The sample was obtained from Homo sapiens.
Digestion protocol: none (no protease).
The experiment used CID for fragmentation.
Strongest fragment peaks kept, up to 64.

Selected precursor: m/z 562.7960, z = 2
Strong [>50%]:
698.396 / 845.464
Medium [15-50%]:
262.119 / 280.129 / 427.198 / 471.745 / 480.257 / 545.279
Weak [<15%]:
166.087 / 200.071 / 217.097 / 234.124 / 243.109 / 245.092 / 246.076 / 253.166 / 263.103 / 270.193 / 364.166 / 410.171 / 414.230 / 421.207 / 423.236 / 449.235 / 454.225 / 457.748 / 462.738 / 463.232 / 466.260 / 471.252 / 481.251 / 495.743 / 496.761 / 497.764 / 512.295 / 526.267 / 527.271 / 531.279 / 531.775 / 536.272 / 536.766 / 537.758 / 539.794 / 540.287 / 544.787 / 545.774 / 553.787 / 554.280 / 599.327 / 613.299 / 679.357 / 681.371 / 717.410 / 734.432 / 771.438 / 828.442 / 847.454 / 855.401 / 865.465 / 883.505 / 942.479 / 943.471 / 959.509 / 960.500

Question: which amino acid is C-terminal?
Phenylalanine (F)

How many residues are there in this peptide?
Length: 9 residues.

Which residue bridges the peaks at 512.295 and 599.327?
gap=87.032; residue=serine (S); residue mass=87.032

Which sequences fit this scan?
LRNQSVFNF
Match confidence: near certain, 99%

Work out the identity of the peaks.
166.087 is y1, 243.109 is internal-NQ, 253.166 is b2-NH3, 262.119 is y2-H2O, 263.103 is y2-NH3, 270.193 is b2, 280.129 is y2, 410.171 is y3-NH3, 414.230 is b7-H2O²⁺, 423.236 is b7²⁺, 427.198 is y3, 471.252 is b8-H2O²⁺, 471.745 is b8-NH3²⁺, 480.257 is b8²⁺, 512.295 is b4, 526.267 is y4, 553.787 is precursor-H2O²⁺, 554.280 is precursor-NH3²⁺, 599.327 is b5, 613.299 is y5, 681.371 is b6-NH3, 698.396 is b6, 828.442 is b7-NH3, 845.464 is b7, 855.401 is y7, 942.479 is b8-NH3, 959.509 is b8

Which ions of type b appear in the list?
b2, b4, b5, b6, b7 and b8.

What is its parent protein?
Squalene synthase (FDFT1, P37268), residues 280 to 288.